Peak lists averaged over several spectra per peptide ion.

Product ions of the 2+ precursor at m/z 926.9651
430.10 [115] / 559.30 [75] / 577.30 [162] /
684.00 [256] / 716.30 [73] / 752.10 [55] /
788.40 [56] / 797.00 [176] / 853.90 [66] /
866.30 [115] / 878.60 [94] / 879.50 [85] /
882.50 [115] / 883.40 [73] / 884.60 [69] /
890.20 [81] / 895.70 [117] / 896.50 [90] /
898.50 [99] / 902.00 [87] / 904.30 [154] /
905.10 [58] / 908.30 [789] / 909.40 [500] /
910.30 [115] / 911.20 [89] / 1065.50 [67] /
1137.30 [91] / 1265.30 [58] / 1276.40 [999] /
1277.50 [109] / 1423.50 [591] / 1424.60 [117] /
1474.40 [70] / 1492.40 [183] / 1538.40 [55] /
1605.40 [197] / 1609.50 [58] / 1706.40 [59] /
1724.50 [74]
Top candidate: KDADFPNWYQQVLTK
Certainty: high, 99%
Explained intensity: 48%; Protein's organism: Schizosaccharomyces pombe; Order not shown by the fragments: P6-N7, W8-Y9, Q11-V12, T14-K15
Matched peaks:
716.30  y6
1065.50  y8
1276.40  y10
1423.50  y11
1538.40  y12
1609.50  y13
1724.50  y14
430.10  b4
577.30  b5
788.40  b7
1137.30  b9
1265.30  b10
1492.40  b12
1605.40  b13
559.30  b5-H2O
1474.40  b12-H2O
1277.50  y10 iso1
1424.60  y11 iso1

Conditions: Organism(s): Schizosaccharomyces pombe. Ion dissociation was performed by CID. Fragments were measured at unit resolution, so match them within 0.5 m/z.